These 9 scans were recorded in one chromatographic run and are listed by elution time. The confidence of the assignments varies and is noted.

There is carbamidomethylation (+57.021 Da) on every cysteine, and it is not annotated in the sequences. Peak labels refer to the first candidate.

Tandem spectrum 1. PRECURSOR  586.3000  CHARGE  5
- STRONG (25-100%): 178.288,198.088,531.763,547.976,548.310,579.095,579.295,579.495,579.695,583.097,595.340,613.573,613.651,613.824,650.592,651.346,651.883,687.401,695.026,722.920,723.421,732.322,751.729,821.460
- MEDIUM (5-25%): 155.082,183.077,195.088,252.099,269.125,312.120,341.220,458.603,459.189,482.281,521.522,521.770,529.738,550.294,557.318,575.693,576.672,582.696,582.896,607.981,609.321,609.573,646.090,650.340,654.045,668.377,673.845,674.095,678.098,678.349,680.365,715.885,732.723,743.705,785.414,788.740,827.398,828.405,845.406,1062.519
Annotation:
668.377 y6
828.405 y7 +C
1062.519 y9 +PH
531.763 y9^2
680.365 y12^2 +IAI
715.885 y13^2 +A
613.651 y16^3 +E[Methyl]QH
651.346 y17^3 +L
695.026 y18^3 +M
732.723 y19^3 +I
751.729 y20^3 +G
785.414 y21^3 +T
732.322 b7
845.406 b8 +I
579.295 y10-H2O^2
183.077 b2-H2O
312.120 b3-H2O
459.189 b4-H2O
827.398 b8-H2O
582.696 prec-H2O^5
582.896 prec-NH3^5
583.097 prec-NH3^5 iso1
Proposed peptide: EAEFPTGIMLE[Methyl]QHAIAIPHCEAIHAK
Assignment confidence: very low

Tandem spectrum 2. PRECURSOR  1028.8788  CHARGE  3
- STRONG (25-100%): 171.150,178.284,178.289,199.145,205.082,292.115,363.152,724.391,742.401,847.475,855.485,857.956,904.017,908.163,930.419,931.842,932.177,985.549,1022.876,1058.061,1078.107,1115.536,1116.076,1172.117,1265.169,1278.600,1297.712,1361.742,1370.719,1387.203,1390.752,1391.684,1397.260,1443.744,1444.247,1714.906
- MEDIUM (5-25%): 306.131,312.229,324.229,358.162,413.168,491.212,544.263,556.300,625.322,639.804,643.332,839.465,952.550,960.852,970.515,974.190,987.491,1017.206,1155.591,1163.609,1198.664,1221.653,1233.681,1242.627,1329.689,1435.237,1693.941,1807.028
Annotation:
205.082 y2 +GE
292.115 y3 +S
363.152 y4 +A
491.212 y5 +Q
930.419 y9
1115.536 y11 +GK
1278.600 y12 +Y
639.804 y12^2
1391.684 y13 +I
1714.906 y16 +PLL
857.956 y16^2
1058.061 y20^2
1172.117 y22^2 +ID
1221.653 y23^2 +V
1265.169 y24^2 +S
1329.689 y25^2 +E
1387.203 y26^2 +D
1443.744 y27^2 +I
199.145 b2 +VV
312.229 b3 +I
556.300 b5 +DE
643.332 b6 +S
742.401 b7 +V
855.485 b8 +I
970.515 b9 +D
1155.591 b11 +GQ
1242.627 b12 +S
1370.719 b13 +K
1693.941 b16 +PLL
847.475 b16^2
1807.028 b17 +I
904.017 b17^2
985.549 b18^2 +Y
1078.107 b20^2 +GK
1233.681 b23^2 +PE[Methyl]A
1297.712 b24^2 +Q
1361.742 b25^2 +Q
1397.260 b26^2 +A
1163.609 y22-NH3^2
1435.237 y27-NH3^2
625.322 b6-H2O
724.391 b7-H2O
171.150 a2
1022.876 prec-H2O^3
324.229 int. PLL
358.162 int. IDE
1444.247 y27^2 iso1
Proposed peptide: VVIDESVIDGQSKPLLIYGKPE[Methyl]AQQASGE
Assignment confidence: fairly high
Explained intensity: 78%; Bond coverage: 20 of 28

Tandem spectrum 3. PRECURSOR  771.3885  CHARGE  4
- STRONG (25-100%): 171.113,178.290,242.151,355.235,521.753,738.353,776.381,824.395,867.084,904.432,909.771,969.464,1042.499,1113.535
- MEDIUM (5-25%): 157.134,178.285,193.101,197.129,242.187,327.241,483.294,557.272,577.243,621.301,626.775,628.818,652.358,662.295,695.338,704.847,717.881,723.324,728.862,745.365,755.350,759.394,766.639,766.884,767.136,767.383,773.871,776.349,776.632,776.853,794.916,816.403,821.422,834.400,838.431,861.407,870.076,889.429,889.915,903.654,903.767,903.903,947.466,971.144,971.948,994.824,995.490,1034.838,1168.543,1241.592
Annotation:
745.365 y6
816.403 y7 +A
1042.499 y9 +PE
521.753 y9^2
1113.535 y10 +A
557.272 y10^2
1241.592 y11 +Q
621.301 y11^2
738.353 y13^2 +SF
773.871 y14^2 +A
824.395 y15^2 +T
889.915 y16^2 +M
867.084 y23^3
909.771 y24^3 +Q
947.466 y25^3 +I
971.144 y26^3 +A
994.824 y27^3 +A
171.113 b2 +VA
242.151 b3 +A
355.235 b4 +I
483.294 b5 +Q
652.358 b12^2
717.881 b13^2 +M
759.394 b14-H2O^2
794.916 b15-H2O^2
838.431 b16-H2O^2
327.241 a4
766.639 prec-H2O^4
766.884 prec-NH3^4
767.136 prec-NH3^4 iso1
767.383 prec-NH3^4 iso2
Proposed peptide: VAAIQN[Deamidated]GKPIFYMTASFQAPEAGFEHQK with an M+1 precursor
Assignment confidence: fairly high
Explained intensity: 58%; Bond coverage: 14 of 27

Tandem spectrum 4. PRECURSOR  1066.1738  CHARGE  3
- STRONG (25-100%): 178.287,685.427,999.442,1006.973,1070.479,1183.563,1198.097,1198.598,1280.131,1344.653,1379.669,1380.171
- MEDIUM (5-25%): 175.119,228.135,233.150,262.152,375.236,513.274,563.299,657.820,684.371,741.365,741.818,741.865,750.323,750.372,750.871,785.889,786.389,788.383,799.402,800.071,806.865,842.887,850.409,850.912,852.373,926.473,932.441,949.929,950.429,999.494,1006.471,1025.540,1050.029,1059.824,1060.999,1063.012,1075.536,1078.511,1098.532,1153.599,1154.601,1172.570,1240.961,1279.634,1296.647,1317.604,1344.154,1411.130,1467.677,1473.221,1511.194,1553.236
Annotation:
175.119 y1 +R
262.152 y2 +S
375.236 y3 +L
563.299 y5 +GM
852.373 y7 +CE
999.442 y8 +F
1070.479 y9 +A
1183.563 y10 +L
1296.647 y11 +I
750.323 b13^2
806.865 b14^2 +L
949.929 b17^2 +ASQ
1006.471 b18^2 +I
1063.012 b19^2 +L
1098.532 b20^2 +A
1344.154 y24-H2O^2
1059.824 prec-NH3^3
950.429 b17^2 iso1
1006.973 b18^2 iso1
1344.653 y24-H2O^2 iso1
Proposed peptide: M[Oxidation]REGEGYTTDETLLASQILAFCEGMLSR with an M+2 precursor
Assignment confidence: fairly high
Explained intensity: 31%; Bond coverage: 11 of 27

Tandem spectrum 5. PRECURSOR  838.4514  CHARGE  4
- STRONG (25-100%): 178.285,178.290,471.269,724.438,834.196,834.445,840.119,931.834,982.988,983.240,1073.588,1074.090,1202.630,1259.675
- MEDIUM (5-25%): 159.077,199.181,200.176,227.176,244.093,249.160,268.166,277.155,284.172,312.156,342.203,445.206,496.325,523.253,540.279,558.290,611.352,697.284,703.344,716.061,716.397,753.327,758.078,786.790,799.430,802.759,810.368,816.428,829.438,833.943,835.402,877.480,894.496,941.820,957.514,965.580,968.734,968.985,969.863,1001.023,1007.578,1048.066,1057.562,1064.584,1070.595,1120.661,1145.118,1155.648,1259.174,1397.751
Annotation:
284.172 y2 +HK
496.325 y4 +VL
611.352 y5 +D
724.438 y6 +L
965.580 y8 +QL
1073.588 y19^2
716.061 y19^3
1145.118 y20^2 +E[Methyl]
1202.630 y21^2 +D
1259.174 y22^2 +L
877.480 y23^3 +I
931.834 y24^3 +Y
159.077 b2 +GT
445.206 b5 +GQT
558.290 b6 +L
834.445 b8 +YI
1064.584 y19-H2O^2
540.279 b6-H2O
703.344 b7-H2O
816.428 b8-H2O
833.943 prec-H2O^4
834.196 prec-NH3^4
342.203 int. ILD
716.397 y19^3 iso1
1074.090 y19^2 iso1
1259.675 y22^2 iso1
Proposed peptide: GTGQTLYILDE[Methyl]PTTGLHFADIQQLLDVLHK
Assignment confidence: very low

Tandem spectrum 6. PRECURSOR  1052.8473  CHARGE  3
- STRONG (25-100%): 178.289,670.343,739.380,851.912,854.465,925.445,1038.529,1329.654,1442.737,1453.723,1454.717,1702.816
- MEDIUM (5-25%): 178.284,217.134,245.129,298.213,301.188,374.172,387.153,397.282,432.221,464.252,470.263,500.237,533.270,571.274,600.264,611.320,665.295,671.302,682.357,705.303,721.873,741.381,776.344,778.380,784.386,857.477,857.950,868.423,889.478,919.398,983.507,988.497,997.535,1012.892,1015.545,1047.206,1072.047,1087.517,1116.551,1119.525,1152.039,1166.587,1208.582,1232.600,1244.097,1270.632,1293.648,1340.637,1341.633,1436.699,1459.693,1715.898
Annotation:
301.188 y3 +GPK
464.252 y4 +Y
611.320 y5 +F
682.357 y6 +A
739.380 y7 +G
868.423 y8 +E
925.445 y9 +G
1038.529 y10 +L
1166.587 y11 +Q
1329.654 y12 +Y
1702.816 y15 +PFE
851.912 y15^2
1087.517 y19^2
1152.039 y20^2 +E
1208.582 y21^2 +L
1244.097 y22^2 +A
387.153 b4
500.237 b5 +L
571.274 b6 +A
670.343 b7 +V
741.381 b8 +A
854.465 b9 +L
983.507 b10 +E
1341.633 b13 +ENN[Deamidated]
1454.717 b14 +I
1436.699 b14-H2O
217.134 int. PF-CO
245.129 int. PF
374.172 int. PFE
665.295 int. PFEYQ
778.380 int. PFEYQL
Proposed peptide: AEADLAVALEENN[Deamidated]IPFEYQLGEGAFYGPK
Assignment confidence: low
Runners-up: AEADLAVALEEN[Deamidated]NIPFEYQLGEGAFYGPK [very low]; AEADLAVALEENNIPFEYQLGEGAFYGPK with an M+1 precursor [very low]

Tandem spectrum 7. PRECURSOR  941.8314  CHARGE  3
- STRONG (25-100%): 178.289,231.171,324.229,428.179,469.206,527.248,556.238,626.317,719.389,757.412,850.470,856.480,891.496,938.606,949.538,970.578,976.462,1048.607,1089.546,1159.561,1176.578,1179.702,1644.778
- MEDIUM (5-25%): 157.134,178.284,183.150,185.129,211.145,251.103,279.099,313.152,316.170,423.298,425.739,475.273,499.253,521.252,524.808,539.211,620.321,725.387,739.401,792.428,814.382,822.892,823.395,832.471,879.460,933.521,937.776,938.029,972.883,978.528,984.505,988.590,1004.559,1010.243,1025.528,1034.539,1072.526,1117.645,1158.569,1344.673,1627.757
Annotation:
231.171 y2 +VL
757.412 y7
856.480 y8 +V
1179.702 y11 +PII
185.129 b2 +AL
316.170 b3 +M
976.462 b9
1089.546 b10 +L
1176.578 b11 +S
1344.673 b13 +PA
1644.778 b16 +NGE
739.401 y7-H2O
1072.526 b10-NH3
1158.569 b11-H2O
1159.561 b11-NH3
1627.757 b16-NH3
157.134 a2
313.152 int. PSQ
324.229 int. PII
423.298 int. PIIV
428.179 int. PSQD
469.206 int. PANGE
527.248 int. PSQDV
626.317 int. PSQDVV
Proposed peptide: ALMMSTNNILSPANGEPIIVPSQDVVL
Assignment confidence: fairly high
Explained intensity: 51%; Bond coverage: 10 of 26

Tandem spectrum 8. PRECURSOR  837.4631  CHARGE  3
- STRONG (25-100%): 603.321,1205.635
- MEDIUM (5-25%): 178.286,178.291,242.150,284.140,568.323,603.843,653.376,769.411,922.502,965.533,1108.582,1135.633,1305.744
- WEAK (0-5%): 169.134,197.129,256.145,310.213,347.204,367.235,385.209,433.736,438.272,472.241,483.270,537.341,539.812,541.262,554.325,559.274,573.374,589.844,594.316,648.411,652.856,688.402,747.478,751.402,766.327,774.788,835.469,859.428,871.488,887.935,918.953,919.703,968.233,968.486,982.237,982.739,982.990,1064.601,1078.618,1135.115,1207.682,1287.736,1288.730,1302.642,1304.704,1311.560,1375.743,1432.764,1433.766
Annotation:
347.204 y3 +ATR
573.374 y5 +LI
688.402 y6 +D
835.469 y7 +F
922.502 y8 +S
1108.582 y9 +W
1205.635 y10 +P
603.321 y10^2
1304.704 y11 +V
652.856 y11^2
1375.743 y12 +A
1432.764 y13 +G
871.488 y16^2 +PVL
1135.115 y21^2
242.150 b2 +LQ
385.209 b3 +E[Methyl]
472.241 b4 +S
559.274 b5 +S
769.411 b7 +PL
965.533 b9 +PV
1078.618 b10 +L
1135.633 b11 +G
1305.744 b13 +AV
594.316 y10-H2O^2
541.262 b5-H2O
751.402 b7-H2O
1287.736 b13-H2O
1288.730 b13-NH3
169.134 int. PV-CO
197.129 int. PV
256.145 int. PW-CO
284.140 int. PW
310.213 int. LPV
367.235 int. PVLG
438.272 int. PVLGA
537.341 int. PVLGAV
1433.766 y13 iso1
Proposed peptide: LQE[Methyl]SSPLPVLGAVPWSFDLIATR
Assignment confidence: fairly high
Explained intensity: 67%; Bond coverage: 16 of 22

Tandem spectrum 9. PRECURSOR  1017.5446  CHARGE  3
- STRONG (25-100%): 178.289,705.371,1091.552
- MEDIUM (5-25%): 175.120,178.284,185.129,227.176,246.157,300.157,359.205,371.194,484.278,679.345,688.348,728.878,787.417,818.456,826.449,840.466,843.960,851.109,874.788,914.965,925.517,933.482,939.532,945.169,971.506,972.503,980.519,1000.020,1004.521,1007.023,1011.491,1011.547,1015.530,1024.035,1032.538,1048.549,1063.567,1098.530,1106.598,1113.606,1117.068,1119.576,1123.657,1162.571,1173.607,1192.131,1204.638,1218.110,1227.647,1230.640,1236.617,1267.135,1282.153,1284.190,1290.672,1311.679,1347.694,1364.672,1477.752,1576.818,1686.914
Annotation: no ion series assigned
Proposed peptide: unidentified

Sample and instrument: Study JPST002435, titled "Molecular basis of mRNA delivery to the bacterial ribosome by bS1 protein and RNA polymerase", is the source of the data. The sample material stems from Escherichia coli. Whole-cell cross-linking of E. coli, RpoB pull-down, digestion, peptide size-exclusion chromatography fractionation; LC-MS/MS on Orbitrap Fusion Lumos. Conditions of this sample: fraction: peptide SEC fraction 6. enzyme=trypsin. Mass spectrometer: Orbitrap Fusion Lumos. Fragmentation method: HCD.